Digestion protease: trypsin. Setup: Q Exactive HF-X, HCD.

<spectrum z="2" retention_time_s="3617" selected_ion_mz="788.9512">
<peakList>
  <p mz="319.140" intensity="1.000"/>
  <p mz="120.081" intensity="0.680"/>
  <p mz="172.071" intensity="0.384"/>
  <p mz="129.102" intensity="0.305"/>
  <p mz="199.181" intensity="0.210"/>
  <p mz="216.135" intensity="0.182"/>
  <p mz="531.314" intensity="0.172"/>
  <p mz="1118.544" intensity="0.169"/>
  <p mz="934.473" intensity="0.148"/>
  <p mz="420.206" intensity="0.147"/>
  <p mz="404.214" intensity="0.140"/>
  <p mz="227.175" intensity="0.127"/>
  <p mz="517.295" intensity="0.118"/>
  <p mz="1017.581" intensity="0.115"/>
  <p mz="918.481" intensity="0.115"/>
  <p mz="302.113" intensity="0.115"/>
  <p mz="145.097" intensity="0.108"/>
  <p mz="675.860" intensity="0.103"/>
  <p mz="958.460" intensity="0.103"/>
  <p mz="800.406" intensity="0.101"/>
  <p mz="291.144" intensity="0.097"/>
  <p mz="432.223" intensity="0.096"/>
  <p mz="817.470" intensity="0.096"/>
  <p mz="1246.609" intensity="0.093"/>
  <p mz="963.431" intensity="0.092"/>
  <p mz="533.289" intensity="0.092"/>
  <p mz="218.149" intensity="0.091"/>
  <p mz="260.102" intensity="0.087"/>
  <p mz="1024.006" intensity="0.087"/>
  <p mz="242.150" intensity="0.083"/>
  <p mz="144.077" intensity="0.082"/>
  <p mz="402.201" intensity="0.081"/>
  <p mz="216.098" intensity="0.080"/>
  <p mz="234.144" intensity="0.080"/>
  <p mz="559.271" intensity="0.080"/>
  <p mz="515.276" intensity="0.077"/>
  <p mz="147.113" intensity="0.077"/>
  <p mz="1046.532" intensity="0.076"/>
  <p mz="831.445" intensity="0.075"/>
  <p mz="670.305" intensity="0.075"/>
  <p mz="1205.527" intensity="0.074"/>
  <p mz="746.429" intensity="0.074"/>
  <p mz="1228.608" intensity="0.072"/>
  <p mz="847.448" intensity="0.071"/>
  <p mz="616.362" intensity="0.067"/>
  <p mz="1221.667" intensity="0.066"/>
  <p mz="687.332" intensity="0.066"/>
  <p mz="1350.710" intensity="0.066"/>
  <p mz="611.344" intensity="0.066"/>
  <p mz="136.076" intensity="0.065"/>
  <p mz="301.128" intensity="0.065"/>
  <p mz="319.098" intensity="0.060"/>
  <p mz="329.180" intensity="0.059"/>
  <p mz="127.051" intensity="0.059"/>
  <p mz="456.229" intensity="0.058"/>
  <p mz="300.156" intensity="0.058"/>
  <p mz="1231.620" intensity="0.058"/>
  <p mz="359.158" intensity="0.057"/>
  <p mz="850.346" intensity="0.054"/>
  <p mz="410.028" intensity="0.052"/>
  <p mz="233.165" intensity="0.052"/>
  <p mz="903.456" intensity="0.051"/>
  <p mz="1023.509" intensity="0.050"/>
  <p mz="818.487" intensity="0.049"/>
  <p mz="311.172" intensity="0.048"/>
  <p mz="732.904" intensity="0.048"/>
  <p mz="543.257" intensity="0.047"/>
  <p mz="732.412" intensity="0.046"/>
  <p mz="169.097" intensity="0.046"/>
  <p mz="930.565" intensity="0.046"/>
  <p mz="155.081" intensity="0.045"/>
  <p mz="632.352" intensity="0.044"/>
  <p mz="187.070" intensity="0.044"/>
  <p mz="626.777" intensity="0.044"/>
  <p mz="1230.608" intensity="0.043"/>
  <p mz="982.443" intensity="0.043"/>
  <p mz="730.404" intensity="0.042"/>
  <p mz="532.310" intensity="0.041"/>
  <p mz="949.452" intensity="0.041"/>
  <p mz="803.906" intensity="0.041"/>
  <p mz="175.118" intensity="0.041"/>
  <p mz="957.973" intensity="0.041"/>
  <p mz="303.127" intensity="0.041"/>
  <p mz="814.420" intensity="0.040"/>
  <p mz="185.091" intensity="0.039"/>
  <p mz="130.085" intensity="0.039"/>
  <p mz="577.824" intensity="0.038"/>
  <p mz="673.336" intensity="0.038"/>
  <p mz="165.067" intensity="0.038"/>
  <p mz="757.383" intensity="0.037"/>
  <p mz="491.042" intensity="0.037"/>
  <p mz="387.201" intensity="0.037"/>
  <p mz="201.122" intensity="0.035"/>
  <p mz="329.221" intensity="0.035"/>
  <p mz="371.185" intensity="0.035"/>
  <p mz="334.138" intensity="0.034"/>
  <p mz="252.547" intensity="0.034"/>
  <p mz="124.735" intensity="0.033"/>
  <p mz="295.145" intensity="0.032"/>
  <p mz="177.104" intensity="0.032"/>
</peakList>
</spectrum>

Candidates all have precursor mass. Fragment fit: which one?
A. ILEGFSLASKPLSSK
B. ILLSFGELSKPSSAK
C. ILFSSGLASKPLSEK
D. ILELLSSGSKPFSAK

Chosen: A (ILEGFSLASKPLSSK). Matched b and y ions stand at 15 for A, 7 for B, 5 for C and 8 for D.

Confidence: 0.99
Ion assignments: 120.081 (imm. F); 129.102 (y(1)-H2O); 130.085 (y(1)-NH3); 147.113 (y(1)); 199.181 (a(2)); 216.135 (y(2)-H2O); 227.175 (b(2)); 234.144 (y(2)); 334.138 (internal EGF); 515.276 (b(10)-NH3 2+); 531.314 (y(5)); 611.344 (y(12) 2+); 675.860 (y(13) 2+); 732.412 (y(14) 2+); 746.429 (y(7)); 817.470 (y(8)); 831.445 (b(8)); 918.481 (b(9)); 930.565 (y(9)); 1017.581 (y(10)); 1221.667 (y(12)); 1350.710 (y(13))